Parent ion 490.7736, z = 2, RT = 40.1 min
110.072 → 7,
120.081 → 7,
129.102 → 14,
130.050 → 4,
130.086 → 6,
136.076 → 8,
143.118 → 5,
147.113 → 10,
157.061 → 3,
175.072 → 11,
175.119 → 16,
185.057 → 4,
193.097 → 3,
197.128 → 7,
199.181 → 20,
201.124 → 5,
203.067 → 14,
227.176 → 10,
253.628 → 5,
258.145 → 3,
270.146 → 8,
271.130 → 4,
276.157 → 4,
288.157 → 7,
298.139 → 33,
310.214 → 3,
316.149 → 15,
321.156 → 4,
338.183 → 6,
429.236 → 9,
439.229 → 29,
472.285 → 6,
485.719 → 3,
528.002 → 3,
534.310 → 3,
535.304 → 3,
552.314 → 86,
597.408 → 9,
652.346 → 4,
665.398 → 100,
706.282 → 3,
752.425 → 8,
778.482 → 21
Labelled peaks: 175.119 = y1 +R; 338.183 = y2 +Y; 439.229 = y3 +T; 552.314 = y4 +L; 665.398 = y5 +I; 778.482 = y6 +I; 203.067 = b2 +N[Deamidated]S; 316.149 = b3 +I; 429.236 = b4 +I; 321.156 = y2-NH3; 185.057 = b2-H2O; 298.139 = b3-H2O; 175.072 = a2; 288.157 = a3; 199.181 = int. II-CO; 201.124 = int. SI; 227.176 = int. II; 136.076 = imm. Y
Suggested sequence: N[Deamidated]SIILTYR (prob. 0.98)
Precursor mass error: -1.2 ppm | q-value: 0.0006 | Source protein: Cleavage and polyadenylation specificity factor subunit 2 (CPSF2, Q9P2I0)

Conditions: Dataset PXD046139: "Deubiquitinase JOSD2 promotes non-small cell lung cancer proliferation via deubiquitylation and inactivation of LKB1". The biological material was derived from Homo sapiens. Conditions of this sample: material: cell lysate affinity pull-down. enzyme=trypsin. Fragment spectra were generated by HCD and measured on Q Exactive Plus.